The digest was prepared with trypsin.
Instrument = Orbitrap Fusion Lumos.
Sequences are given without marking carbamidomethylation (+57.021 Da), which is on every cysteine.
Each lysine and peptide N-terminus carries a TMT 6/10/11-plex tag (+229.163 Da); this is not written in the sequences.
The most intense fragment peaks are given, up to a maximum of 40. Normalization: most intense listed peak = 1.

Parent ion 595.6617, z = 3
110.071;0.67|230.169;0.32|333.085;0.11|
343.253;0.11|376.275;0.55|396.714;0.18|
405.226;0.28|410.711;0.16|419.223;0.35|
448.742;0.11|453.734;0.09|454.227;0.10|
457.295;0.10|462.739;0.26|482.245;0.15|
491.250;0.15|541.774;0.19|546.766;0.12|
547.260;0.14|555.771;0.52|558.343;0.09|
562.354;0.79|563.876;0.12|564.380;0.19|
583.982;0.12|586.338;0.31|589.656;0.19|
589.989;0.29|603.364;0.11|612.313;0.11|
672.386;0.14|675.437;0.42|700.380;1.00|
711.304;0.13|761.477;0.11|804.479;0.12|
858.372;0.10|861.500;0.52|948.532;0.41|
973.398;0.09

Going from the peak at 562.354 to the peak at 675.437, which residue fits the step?
Difference 113.083, in line with leucine or isoleucine (L/I) (residue mass 113.084).

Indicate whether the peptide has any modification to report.
No modification to report.

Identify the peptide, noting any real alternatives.
LNENHSGELWK
Certainty: 99%

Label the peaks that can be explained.
376.275 y1 | 562.354 y2 | 675.437 y3 | 804.479 y4 | 861.500 y5 | 948.532 y6 | 343.253 b1 | 457.295 b2 | 586.338 b3 | 700.380 b4 | 419.223 b5^2 | 462.739 b6^2 | 491.250 b7^2 | 555.771 b8^2 | 612.313 b9^2 | 410.711 b5-NH3^2 | 453.734 b6-H2O^2 | 454.227 b6-NH3^2 | 482.245 b7-H2O^2 | 546.766 b8-H2O^2 | 547.260 b8-NH3^2 | 558.343 a3 | 672.386 a4 | 589.656 precursor-H2O^3 | 589.989 precursor-NH3^3 | 110.071 immonium H | 230.169 cleaved tag

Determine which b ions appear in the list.
b1, b2, b3, b4, b5, b6, b7, b8 and b9.